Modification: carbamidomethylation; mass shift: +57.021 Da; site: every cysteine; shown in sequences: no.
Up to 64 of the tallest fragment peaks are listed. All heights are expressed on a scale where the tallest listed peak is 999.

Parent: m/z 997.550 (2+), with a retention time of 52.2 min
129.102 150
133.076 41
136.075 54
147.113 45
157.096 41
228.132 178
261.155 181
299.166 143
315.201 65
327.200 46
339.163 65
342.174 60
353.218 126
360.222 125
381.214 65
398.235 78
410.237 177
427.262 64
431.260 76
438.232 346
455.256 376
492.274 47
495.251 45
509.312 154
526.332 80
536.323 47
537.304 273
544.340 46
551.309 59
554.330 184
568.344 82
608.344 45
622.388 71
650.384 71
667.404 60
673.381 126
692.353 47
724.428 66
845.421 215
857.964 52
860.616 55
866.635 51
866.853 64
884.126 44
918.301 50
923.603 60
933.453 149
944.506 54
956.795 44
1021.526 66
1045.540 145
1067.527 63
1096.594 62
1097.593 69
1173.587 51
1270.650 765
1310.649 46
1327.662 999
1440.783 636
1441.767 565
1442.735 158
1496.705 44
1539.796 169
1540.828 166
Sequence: GVANLVLGPGATVGDELAVNK
P(correct): 99%
Modifications: none | Elemental formula: C87H148N24O29 | Calculated mass: 1993.0844 Da | Share of listed intensity explained: 67% | Protein match: Betaine aldehyde dehydrogenase (gbsA, P71016) | Species: Bacillus subtilis | Precursor neutral mass: 1993.085 Da
Fragment matches:
| m/z | ion |
|---|---|
| 147.113 | y1+ |
| 261.155 | y2+ |
| 360.222 | y3+ |
| 431.260 | y4+ |
| 544.340 | y5+ |
| 673.381 | y6+ |
| 845.421 | y8+ |
| 944.506 | y9+ |
| 1045.540 | y10+ |
| 1173.587 | y12+ |
| 1270.650 | y13+ |
| 1327.662 | y14+ |
| 1440.783 | y15+ |
| 1539.796 | y16+ |
| 157.096 | b2+ |
| 228.132 | b3+ |
| 342.174 | b4+ |
| 455.256 | b5+ |
| 554.330 | b6+ |
| 667.404 | b7+ |
| 724.428 | b8+ |
| 1310.649 | y14-NH3+ |
| 438.232 | b5-NH3+ |
| 536.323 | b6-H2O+ |
| 537.304 | b6-NH3+ |
| 650.384 | b7-NH3+ |
| 129.102 | a2+ |
| 427.262 | a5+ |
| 526.332 | a6+ |
| 299.166 | internal-ANL |
| 327.200 | internal-NLV |
| 398.235 | internal-VANL |

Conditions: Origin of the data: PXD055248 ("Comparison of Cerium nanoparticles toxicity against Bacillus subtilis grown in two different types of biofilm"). Biological source: Bacillus subtilis. Sample details: strain: NCIB3610. Protein cleavage by trypsin. The data come from Q Exactive.